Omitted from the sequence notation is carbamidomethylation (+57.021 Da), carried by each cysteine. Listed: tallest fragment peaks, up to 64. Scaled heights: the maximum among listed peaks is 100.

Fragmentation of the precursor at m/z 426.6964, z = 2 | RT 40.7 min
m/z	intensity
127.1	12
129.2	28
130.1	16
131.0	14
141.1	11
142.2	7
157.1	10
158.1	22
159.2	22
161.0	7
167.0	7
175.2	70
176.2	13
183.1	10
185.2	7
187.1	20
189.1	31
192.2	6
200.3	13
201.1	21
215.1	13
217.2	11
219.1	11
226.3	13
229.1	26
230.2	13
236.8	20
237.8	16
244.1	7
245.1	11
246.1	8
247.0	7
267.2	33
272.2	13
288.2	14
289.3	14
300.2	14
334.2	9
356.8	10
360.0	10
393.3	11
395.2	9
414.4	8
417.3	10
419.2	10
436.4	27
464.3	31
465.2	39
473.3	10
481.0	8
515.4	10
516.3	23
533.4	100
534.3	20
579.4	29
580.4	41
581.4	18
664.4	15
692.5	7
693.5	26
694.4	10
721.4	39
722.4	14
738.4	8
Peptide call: MGMPFNR
P(correct): 99%
Mass error: +0.0 ppm; Intensity explained: 36%; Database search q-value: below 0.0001; Protein match: Succinate dehydrogenase flavoprotein subunit (sdhA, I7FYK4); Species: Mycolicibacterium smegmatis
Matched peaks:
  161.0 a2
  175.2 y1
  189.1 b2
  267.2 y4^2+
  272.2 y2-NH3
  289.3 y2
  417.3 b4
  436.4 y3
  516.3 y4-NH3
  533.4 y4
  534.3 y4 isotope
  664.4 y5
  721.4 y6
  722.4 y6 isotope

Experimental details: Species sampled: Mycolicibacterium smegmatis. Sample details: material: whole cells; medium: Middlebrook 7H9; time: mid-exponential phase (OD600 0.8); genotype: wild type. Digestion: trypsin. The mass spectrometer was Orbitrap Fusion. MS2 resolution: low (0.5 m/z tolerance).